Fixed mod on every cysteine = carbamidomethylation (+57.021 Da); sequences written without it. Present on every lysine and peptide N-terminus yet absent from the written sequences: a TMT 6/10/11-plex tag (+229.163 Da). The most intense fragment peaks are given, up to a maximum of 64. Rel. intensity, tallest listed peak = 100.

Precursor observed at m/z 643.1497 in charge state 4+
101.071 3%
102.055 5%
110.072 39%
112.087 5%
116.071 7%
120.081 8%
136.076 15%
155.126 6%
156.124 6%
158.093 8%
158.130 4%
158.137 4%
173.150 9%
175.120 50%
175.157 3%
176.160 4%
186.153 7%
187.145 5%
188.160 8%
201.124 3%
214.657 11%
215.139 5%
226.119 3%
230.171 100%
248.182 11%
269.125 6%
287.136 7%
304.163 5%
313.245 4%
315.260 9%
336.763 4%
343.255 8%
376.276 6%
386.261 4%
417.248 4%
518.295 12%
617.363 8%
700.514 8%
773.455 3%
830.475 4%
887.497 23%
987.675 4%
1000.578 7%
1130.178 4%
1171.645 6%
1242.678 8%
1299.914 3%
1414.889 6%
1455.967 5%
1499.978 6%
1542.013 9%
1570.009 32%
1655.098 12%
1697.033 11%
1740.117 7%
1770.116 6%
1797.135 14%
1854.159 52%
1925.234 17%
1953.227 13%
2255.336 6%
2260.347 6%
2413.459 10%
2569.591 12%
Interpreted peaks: y1 = 175.120, y2 = 304.163, y3 = 417.248, y4 = 518.295, y5 = 617.363, y7 = 773.455, y8 = 830.475, y9 = 887.497, y10 = 1000.578, y12 = 1171.645, y13 = 1242.678, b1 = 343.255, b2 = 700.514, b8 = 1455.967, b9 = 1570.009, b11 = 1740.117, b12 = 1797.135, b13 = 1854.159, b14 = 1953.227, y1-NH3 = 158.093, y2-NH3 = 287.136, a1 = 315.260, a9 = 1542.013, a14 = 1925.234, precursor = 2569.591, internal-TI-CO = 187.145, internal-VT = 201.124, internal-TI = 215.139, imm E = 102.055, imm R-NH3 = 112.087, cleaved tag = 230.171
Possible sequences:
1) IKVNGKAGNLGGGVVTIER (0.99)
Mods: only the fixed ones
Formula: C105[13C]12H204N29[15N]3O31
Theoretical neutral mass: 2568.5684 Da
Precursor mass error: +0.5 ppm
Backbone bonds with an ion: 15 of 18
Source protein: Large ribosomal subunit protein eL22 (RPL22, P35268)
Protein positions: 47-65
Protein's organism: Homo sapiens
Measured neutral mass: 2568.570 Da
Order not shown by the fragments: V3-K6

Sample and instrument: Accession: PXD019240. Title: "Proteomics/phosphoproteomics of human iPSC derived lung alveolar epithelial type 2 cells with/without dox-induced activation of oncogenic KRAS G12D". The sample was obtained from Homo sapiens. Sample details: strain: iPSC line with NKX2-1 GFP and SFTPC tdTomato reporters; material: iPSC-derived alveolar epithelial type 2 cells; genotype: doxycycline-inducible KRAS G12D in AAVS1; extract: whole proteome; tmt mix: doxycycline vs vehicle. Digestion enzyme: trypsin. Data acquired on Q Exactive HF-X. Fragment peaks have been charge-reduced to 1+ wherever their charge could be determined.